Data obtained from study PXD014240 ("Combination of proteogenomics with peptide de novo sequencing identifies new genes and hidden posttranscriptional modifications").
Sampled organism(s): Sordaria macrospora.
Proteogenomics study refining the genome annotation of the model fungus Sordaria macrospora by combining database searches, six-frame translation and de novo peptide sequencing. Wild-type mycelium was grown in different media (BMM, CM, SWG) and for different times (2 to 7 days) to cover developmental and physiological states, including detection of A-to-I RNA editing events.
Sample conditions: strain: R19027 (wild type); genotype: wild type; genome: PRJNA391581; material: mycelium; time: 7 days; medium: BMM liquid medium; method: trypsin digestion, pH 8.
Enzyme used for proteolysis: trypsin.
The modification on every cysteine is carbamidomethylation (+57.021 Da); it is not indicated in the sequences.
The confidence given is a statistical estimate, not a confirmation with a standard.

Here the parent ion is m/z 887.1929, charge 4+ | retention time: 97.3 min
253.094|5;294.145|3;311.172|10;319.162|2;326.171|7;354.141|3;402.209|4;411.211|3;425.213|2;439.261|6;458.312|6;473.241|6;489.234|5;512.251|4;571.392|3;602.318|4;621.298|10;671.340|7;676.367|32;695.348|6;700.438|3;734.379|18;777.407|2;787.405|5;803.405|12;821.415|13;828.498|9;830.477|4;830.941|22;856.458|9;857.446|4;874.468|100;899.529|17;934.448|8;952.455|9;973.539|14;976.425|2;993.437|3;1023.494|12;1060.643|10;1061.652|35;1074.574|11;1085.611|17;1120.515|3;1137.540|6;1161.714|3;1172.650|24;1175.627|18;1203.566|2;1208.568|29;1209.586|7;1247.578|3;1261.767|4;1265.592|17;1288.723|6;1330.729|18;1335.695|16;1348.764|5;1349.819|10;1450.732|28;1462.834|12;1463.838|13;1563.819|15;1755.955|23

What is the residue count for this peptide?
Residues: 34.

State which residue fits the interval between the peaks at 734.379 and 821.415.
For a gap of 87.036, the match is serine (S), with residue mass 87.032.

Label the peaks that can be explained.
319.162	y3 +DGK
676.367	y6 +PFL
777.407	y7 +T
874.468	y8 +P
973.539	y9 +V
1074.574	y10 +T
1175.627	y11 +T
1288.723	y12 +I
253.094	b2 +HD
354.141	b3 +T
621.298	b6 +PGL
734.379	b7 +L
821.415	b8 +S
411.211	b8²⁺
952.455	b9 +M
1023.494	b10 +A
512.251	b10²⁺
1137.540	b11 +N
1208.568	b12 +A
1265.592	b13 +G
856.458	y8-H2O
857.446	y8-NH3
803.405	b8-H2O
402.209	b8-H2O²⁺
934.448	b9-H2O
1120.515	b11-NH3
1247.578	b13-H2O
473.241	internal PFLD
671.340	internal PTPFLD

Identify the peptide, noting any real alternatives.
HDTPGLLSMANAGPNTNGSQFFITTVPTPFLDGK
P(correct): 0.99
Close rivals: none
Apparently also in the isolation window: IPIDYSWAQELGLIR (2+), giving y4 458.312, y5 571.392, b5 602.318, y6 700.438, y7 828.498, y8 899.529, y9 1085.611, y10 1172.650, b10 1203.566, y12 1450.732, y13 1563.819